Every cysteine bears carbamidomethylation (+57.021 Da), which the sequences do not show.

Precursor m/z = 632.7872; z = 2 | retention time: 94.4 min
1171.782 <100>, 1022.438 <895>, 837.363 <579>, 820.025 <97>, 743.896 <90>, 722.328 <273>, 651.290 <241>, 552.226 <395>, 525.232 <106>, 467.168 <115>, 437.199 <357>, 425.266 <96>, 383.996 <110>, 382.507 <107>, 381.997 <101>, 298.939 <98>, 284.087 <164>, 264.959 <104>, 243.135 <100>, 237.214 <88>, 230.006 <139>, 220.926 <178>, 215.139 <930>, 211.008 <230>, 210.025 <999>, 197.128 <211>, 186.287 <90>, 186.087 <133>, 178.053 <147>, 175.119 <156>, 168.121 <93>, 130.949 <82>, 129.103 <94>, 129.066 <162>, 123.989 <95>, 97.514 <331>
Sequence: EIGQDAVDMMR (99%)
Chemical formula: C50H85N15O19S2
Calculated mass: 1263.5588 Da
Share of listed intensity explained: 50%
Bond coverage: 7 of 10
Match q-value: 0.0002
Precursor neutral mass: 1263.560 Da
Order not fixed by the main ion series: E1-I2, G3-Q4
Labelled peaks:
1171.782 <100> = none, 1022.438 <895> = y9, 837.363 <579> = y7, 820.025 <97> = none, 743.896 <90> = none, 722.328 <273> = y6, 651.290 <241> = y5, 552.226 <395> = y4, 525.232 <106> = b5-H2O, 467.168 <115> = none, 437.199 <357> = y3, 425.266 <96> = none, 383.996 <110> = none, 382.507 <107> = none, 381.997 <101> = none, 298.939 <98> = none, 284.087 <164> = none, 264.959 <104> = none, 243.135 <100> = b2, 237.214 <88> = none, 230.006 <139> = none, 220.926 <178> = none, 215.139 <930> = a2, 211.008 <230> = none, 210.025 <999> = none, 197.128 <211> = none, 186.287 <90> = none, 186.087 <133> = internal GQ, 178.053 <147> = none, 175.119 <156> = y1, 168.121 <93> = none, 130.949 <82> = none, 129.103 <94> = none, 129.066 <162> = none, 123.989 <95> = none, 97.514 <331> = none

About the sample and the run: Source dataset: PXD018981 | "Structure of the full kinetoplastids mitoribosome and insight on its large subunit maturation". Species listed for the study: Leishmania tarentolae and Trypanosoma cruzi cruzi. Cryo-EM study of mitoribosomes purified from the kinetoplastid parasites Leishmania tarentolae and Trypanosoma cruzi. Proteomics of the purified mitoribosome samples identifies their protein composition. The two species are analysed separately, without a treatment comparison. Digestion of the proteins employed trypsin. The peptides were measured on Q Exactive.